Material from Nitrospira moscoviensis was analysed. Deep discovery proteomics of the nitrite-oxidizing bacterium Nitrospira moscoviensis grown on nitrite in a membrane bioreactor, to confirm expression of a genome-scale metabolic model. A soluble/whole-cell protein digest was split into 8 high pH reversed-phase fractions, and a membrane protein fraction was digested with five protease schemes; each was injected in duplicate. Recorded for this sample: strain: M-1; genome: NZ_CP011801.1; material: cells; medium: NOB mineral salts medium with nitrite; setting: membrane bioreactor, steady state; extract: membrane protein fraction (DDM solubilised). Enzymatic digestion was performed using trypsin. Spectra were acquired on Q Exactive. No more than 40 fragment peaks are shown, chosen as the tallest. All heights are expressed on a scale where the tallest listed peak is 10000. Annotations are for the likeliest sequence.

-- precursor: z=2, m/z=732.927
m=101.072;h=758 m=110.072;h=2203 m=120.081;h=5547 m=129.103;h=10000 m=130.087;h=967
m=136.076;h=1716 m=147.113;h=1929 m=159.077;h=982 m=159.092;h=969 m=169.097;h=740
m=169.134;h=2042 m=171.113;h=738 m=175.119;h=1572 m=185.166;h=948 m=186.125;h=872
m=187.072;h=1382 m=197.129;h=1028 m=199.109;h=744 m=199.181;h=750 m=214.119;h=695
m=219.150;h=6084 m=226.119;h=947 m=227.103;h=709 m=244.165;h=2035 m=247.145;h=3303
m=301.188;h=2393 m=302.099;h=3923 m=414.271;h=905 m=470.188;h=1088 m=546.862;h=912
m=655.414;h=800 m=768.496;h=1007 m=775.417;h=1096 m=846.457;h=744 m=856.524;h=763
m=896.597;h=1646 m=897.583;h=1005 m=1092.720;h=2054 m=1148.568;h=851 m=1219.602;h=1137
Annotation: 101.072 -> immonium Q; 129.103 -> y(1)-H2O; 130.087 -> y(1)-NH3; 147.113 -> y(1); 159.077 -> a(2); 187.072 -> b(2); 244.165 -> y(2); 301.188 -> y(3); 302.099 -> b(3); 414.271 -> y(4); 470.188 -> b(5); 546.862 -> y(10)^2; 655.414 -> y(6); 768.496 -> y(7); 896.597 -> y(8); 1092.720 -> y(10)
Candidate sequences:
* ADDAPVKLIQIGPK, very strong
Modified residues: none
Formula: C66H113N17O20
Share of listed intensity explained: 47%
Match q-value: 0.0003
Measured neutral mass: 1463.839 Da